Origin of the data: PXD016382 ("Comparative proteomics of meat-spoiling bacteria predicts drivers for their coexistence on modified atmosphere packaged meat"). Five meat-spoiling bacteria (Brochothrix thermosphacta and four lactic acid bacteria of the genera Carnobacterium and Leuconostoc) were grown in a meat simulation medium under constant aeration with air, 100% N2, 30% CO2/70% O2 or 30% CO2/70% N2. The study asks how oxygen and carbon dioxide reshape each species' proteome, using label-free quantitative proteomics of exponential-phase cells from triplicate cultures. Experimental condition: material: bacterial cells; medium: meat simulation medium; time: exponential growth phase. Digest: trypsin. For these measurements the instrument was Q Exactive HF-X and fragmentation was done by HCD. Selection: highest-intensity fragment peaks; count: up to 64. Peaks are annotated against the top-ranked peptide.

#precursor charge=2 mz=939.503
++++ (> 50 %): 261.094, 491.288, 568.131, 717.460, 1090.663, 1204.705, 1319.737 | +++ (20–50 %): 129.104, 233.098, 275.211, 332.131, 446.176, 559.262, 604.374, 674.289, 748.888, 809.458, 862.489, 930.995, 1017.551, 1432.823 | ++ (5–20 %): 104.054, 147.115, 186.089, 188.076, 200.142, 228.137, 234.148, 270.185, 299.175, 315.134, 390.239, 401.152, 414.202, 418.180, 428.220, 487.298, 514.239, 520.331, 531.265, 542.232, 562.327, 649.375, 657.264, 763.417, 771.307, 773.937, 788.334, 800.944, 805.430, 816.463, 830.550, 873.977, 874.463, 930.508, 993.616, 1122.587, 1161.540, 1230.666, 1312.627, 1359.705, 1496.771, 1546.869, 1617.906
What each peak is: y1 = 147.115, y2 = 275.211, y3 = 390.239, y4 = 491.288, y5 = 604.374, y6 = 717.460, y7 = 830.550, y8 = 993.616, y9 = 1090.663, y10 = 1204.705, y11 = 1319.737, y12 = 1432.823, y13 = 1546.869, y13^2 = 773.937, y14 = 1617.906, y14^2 = 809.458, y15^2 = 873.977, b2 = 261.094, b3 = 332.131, b4 = 446.176, b5 = 559.262, b6 = 674.289, b7 = 788.334, b10 = 1161.540, y1-H2O = 129.104, y14-NH3^2 = 800.944, b5-NH3 = 542.232, b6-NH3 = 657.264, b7-NH3 = 771.307, a2 = 233.098, a4 = 418.180, a5 = 531.265, parent-NH3^2 = 930.995, internal-AN = 186.089, internal-NL-CO = 200.142, internal-NL = 228.137, internal-ANL = 299.175, internal-EAN = 315.134, internal-ANLD = 414.202, internal-EANL = 428.220, internal-PYIL = 487.298, immonium M = 104.054
Peptide call: MEANLDNPYILITDKK
Probability correct: 0.99
Modifications: none
Calculated mass: 1876.9605 Da
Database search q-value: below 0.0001